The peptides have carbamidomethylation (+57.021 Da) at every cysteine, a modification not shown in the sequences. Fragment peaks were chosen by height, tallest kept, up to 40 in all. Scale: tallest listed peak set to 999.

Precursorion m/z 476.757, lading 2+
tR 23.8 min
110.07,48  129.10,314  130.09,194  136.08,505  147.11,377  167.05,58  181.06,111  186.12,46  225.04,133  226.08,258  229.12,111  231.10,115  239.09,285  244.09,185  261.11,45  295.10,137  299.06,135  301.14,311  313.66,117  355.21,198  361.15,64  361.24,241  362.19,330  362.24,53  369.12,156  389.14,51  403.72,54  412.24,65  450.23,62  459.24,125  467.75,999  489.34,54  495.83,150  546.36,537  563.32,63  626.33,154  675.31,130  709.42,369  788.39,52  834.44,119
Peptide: ENYGKTLK, 99%
Mods: none
Elemental formula: C42H69N11O14
Theoretical neutral mass: 951.5025 Da
Intensity explained: 62%
Bonds covered: 6 of 7
Organism: Homo sapiens
Assignments:
y(1)-H2O 129.10
y(1)-NH3 130.09
imm(Y) 136.08
y(1) 147.11
int(GK) 186.12
b(2)-H2O 226.08
b(2) 244.09
y(6)^2 355.21
y(3) 361.24
b(3)-H2O 389.14
y(7)-NH3^2 403.72
y(7)^2 412.24
int(YGKT) 450.23
p-H2O^2 467.75
y(4) 489.34
y(5) 546.36
b(6)-H2O 675.31
y(6) 709.42
b(7)-H2O 788.39

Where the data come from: The sample was prepared from Homo sapiens. The peptides result from digestion with trypsin. Method used for fragmentation: HCD.